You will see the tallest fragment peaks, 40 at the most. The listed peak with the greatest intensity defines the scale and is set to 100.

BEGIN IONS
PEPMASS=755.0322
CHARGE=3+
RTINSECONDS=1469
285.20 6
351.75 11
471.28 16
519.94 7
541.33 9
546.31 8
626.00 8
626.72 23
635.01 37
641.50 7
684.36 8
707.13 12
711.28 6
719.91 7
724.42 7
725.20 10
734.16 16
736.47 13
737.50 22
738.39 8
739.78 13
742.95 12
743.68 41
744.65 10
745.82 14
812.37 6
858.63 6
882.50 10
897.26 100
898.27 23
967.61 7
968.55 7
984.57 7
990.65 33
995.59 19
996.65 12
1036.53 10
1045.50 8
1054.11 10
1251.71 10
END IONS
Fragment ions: y6 546.31; y7²⁺ +R 351.75; y13²⁺ 635.01; y15²⁺ +GL 719.91; y17²⁺ +PS 812.37; y19²⁺ +P(ox)G 897.26; y23³⁺ 736.47; b3 +GAR 285.20; b5 +GE 471.28; b10 882.50; b11 +L 995.59; y7-H2O 684.36; y10-NH3 984.57; y13-NH3 1251.71; y13-H2O²⁺ 626.00; a11 967.61; b11 M+1 996.65
Suggested sequence: GARGEP(ox)GPSGLP(ox)GPP(ox)GERGGP(ox)GSR
Certainty: 0.35
Next best: another sequence or form (0.65)
Measured neutral mass: 2262.075 Da

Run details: The sample derives from Mus musculus. The sample: strain: C57BL/6J; material: soleus muscle; treatment: hypergravity. The digestion used trypsin. MS instrument: LTQ Orbitrap Elite. Fragment masses are of low resolution, good to about 0.5 m/z.